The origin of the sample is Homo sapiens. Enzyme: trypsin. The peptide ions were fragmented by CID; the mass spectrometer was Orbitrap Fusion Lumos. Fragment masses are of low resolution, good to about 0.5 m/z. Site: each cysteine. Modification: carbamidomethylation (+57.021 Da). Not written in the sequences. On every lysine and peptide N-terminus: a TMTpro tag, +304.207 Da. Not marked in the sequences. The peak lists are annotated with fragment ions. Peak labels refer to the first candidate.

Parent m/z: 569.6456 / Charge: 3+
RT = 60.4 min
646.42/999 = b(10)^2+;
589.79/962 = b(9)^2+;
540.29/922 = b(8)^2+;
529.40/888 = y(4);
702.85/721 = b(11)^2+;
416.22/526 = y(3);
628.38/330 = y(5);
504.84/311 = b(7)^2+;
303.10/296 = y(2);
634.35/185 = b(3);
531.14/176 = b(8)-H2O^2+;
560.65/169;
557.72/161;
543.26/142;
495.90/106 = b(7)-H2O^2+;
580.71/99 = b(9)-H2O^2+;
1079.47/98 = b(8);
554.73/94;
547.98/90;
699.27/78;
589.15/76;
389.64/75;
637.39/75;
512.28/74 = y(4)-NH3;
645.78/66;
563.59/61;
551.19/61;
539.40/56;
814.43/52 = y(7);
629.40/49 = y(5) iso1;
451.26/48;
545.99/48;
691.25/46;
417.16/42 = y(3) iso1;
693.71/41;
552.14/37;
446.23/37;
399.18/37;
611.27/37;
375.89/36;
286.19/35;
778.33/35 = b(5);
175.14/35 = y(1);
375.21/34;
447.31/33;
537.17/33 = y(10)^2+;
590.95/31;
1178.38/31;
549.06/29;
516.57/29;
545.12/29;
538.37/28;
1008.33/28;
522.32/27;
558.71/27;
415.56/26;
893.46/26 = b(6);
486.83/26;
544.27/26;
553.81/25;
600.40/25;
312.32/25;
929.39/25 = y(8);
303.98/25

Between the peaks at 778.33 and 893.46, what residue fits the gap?
The observed gap, 115.13, agrees with the residue mass of aspartate (D), 115.03.

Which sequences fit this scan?
SLEGSDDAVLLQR (99%)

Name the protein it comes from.
Dystrophin (DMD, P11532), residues 2765 to 2777.

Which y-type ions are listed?
y1, y2, y3, y4, y5, y7, y8 and y10.

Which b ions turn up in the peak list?
b3, b5, b6, b7, b8, b9, b10 and b11.